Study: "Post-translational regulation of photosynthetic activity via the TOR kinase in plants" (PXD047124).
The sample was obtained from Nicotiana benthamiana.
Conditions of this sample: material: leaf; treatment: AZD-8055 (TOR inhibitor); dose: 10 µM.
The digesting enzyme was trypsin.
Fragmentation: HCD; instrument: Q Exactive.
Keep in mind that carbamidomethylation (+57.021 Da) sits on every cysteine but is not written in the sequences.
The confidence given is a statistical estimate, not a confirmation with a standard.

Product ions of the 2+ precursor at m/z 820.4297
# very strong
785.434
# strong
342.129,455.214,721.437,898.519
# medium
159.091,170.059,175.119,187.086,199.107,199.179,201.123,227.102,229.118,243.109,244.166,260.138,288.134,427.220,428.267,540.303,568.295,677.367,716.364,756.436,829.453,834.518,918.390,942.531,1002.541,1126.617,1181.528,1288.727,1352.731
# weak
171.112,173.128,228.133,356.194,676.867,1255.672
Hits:
1. TWPEDILPLM[+15.9949]PVGR: 0.98
PTMs: oxidation on M10; Monoisotopic mass: 1638.8440 Da; Explained intensity: 61%; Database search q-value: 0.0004
Peaks accounted for: 785.434 (y7); 342.129 (internal PED); 721.437 (y7-CH4SO); 455.214 (internal PEDI); 898.519 (y8); 1352.731 (y12); 159.091 (imm W); 260.138 (a2); 1288.727 (y12-CH4SO); 175.119 (y1); 568.295 (internal PEDIL); 288.134 (b2); 834.518 (y8-CH4SO); 677.367 (y12++ iso1); 676.867 (y12++); 1255.672 (y11)